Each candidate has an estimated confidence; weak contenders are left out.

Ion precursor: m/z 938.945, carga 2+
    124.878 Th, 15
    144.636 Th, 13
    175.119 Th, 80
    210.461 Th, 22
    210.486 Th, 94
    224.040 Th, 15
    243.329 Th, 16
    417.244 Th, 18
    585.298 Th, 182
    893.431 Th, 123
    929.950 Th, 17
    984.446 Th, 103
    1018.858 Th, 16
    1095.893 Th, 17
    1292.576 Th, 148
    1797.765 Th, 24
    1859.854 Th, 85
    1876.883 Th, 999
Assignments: 175.119 (y1), 417.244 (y3), 893.431 (y7), 1292.576 (y10), 585.298 (b5), 984.446 (b8), 929.950 (p-H2O^2), 1876.883 (p)
Assignment: RAIEDHFDYSPELER (prob. 0.90)
Molecular formula: C82H121N23O28 | Bond coverage: 4 of 14 | From protein: UTP--glucose-1-phosphate uridylyltransferase (gtaB, Q05852) | Position in protein: 62-76 | Stretches of unproven order: R1-D5, H6-D8, Y9-E12, L13-E14

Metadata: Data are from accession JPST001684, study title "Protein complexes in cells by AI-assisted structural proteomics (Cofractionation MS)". The sample was sourced from Bacillus subtilis subsp. subtilis str. 168. Sample conditions: strain: 168. Protease for the digest: trypsin. Acquisition was done on Q Exactive.